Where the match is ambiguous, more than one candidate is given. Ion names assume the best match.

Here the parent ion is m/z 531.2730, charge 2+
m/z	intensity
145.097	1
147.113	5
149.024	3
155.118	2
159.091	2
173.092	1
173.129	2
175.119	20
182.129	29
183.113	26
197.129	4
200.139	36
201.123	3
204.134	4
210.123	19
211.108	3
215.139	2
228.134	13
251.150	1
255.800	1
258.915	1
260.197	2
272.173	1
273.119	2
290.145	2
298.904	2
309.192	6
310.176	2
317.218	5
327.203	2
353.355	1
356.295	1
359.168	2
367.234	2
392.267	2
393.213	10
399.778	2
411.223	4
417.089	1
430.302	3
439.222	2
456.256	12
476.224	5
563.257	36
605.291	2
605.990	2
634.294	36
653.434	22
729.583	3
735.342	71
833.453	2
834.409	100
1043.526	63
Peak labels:
| m/z | ion |
|---|---|
| 834.409 | y7+ |
| 735.342 | y6+ |
| 200.139 | a2+ |
| 563.257 | y4+ |
| 634.294 | y5+ |
| 183.113 | internal VT-H2O |
| 175.119 | y1+ |
| 210.123 | b2-H2O+ |
| 228.134 | b2+ |
| 309.192 | b3-H2O+ |
| 476.224 | y3+ |
| 411.223 | b4-NH3+ |
| 201.123 | internal VT |
| 211.108 | b2-NH3+ |
| 359.168 | y6-H2O++ |
| 310.176 | b3-NH3+ |
| 159.091 | immonium W |
| 173.129 | internal VT-CO |
| 273.119 | y2-NH3+ |
| 327.203 | b3+ |
| 290.145 | y2+ |
| 145.097 | internal TA-CO |
| 173.092 | internal TA |
First choice: QVVTASWDR
Chance of being right: 99%
Other candidates: none
Modified residues: none | Elemental formula: C46H72N14O15 | Calculated monoisotopic mass: 1060.5302 Da | Cleavages seen: 7 of 8 | Organism: Mus musculus | Observed mass: 1060.531 Da

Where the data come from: Taxon: Mus musculus. The sample was digested using trypsin. The spectra were recorded on Q Exactive HF. Where isotope peaks gave a fragment's charge, it was converted to its singly charged m/z.